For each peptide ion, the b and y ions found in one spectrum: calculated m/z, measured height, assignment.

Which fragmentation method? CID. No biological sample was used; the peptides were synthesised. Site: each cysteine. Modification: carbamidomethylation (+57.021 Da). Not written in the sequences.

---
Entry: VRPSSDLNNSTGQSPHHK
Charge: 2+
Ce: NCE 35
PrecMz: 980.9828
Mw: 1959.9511
Mz: [518.283,527.294,603.784,605.315,642.321,717.840,722.345,755.405,869.448,907.930,1171.570,1228.592,1319.645,1356.650,1443.682,1677.794,1705.789]
relInt: [323,79,79,121,1000,89,110,72,204,928,97,148,696,391,842,328,59]
assignment: ["y4","b5","y11^2","y5","b6","y13^2","b14^2","b7","b8","b17^2","b11","b12","y12","b13","b14","b16","y16"]

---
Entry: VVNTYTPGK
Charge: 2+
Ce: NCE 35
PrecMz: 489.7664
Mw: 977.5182
Mz: [147.113,199.144,204.134,283.153,301.187,313.187,333.676,390.698,402.235,414.235,440.232,565.298,577.298,666.346,678.346,775.398,780.389,832.420,879.457]
relInt: [2,257,8,4,168,65,1,70,160,100,17,159,92,144,91,4,1000,5,23]
assignment: ["y1","b2","y2","y5^2","y3","b3","y6^2","y7^2","y4","b4","y8^2","y5","b5","y6","b6","b7","y7","b8","y8"]

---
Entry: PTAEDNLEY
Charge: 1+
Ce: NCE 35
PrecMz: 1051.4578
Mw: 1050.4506
Mz: [311.124,399.187,424.208,514.214,538.251,628.257,653.278,741.341,782.320,853.357,870.384,954.405]
relInt: [4,147,41,376,34,92,41,454,36,685,1000,7]
assignment: ["y2","b4","y3","b5","y4","b6","y5","b7","y6","y7","b8","y8"]

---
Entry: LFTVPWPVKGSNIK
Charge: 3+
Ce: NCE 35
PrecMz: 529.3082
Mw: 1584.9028
Mz: [147.113,231.140,261.160,323.698,362.207,373.232,421.758,461.272,461.276,514.798,518.293,558.329,563.324,563.326,606.842,612.859,646.388,663.382,663.864,720.406,736.917,744.408,745.457,841.461,842.509,940.529,1028.589,1125.641,1125.646,1224.710,1326.720]
relInt: [1,1,193,7,31,2,20,28,28,10,21,1,557,557,1,88,14,971,1000,4,78,3,4,1,21,1,1,3,3,1,1]
assignment: ["y1","y4^2","b2","y6^2","b3","y7^2","y8^2","y4","b4","y9^2","y5","b5","y10^2","b10^2","b11^2","y11^2","y6","y12^2","b12^2","b13^2","y13^2","b6","y7","b7","y8","b8","y9","y10","b10","y11","b12"]

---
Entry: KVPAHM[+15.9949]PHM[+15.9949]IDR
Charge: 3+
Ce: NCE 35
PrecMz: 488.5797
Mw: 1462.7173
Mz: [145.577,175.119,228.171,267.163,275.636,290.146,325.223,340.681,344.166,389.207,392.692,396.261,403.230,457.737,466.210,531.255,533.319,534.739,550.265,570.258,587.797,618.784,645.310,668.318,680.355,687.324,777.408,784.377,931.412]
relInt: [2,22,57,3,1,1,1,9,9,6,13,1,6,11,22,17,9,31,10,15,21,1000,41,165,3,7,2,17,7]
assignment: ["y2^2","y1","b2","b5^2","y4^2","y2","b3","b6^2","y5^2","b7^2","y6^2","b4","y3","b8^2","y7^2","b9^2","b5","y8^2","y4","y9^2","b10^2","y10^2","b11^2","y11^2","b6","y5","b7","y6","y7"]

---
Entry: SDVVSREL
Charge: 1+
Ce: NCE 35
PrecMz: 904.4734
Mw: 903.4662
Mz: [261.145,302.135,401.203,417.246,488.235,504.278,603.346,644.336,702.414,773.379,817.441]
relInt: [1,23,16,8,10,14,17,83,1000,68,5]
assignment: ["y2","b3","b4","y3","b5","y4","y5","b6","y6","b7","y7"]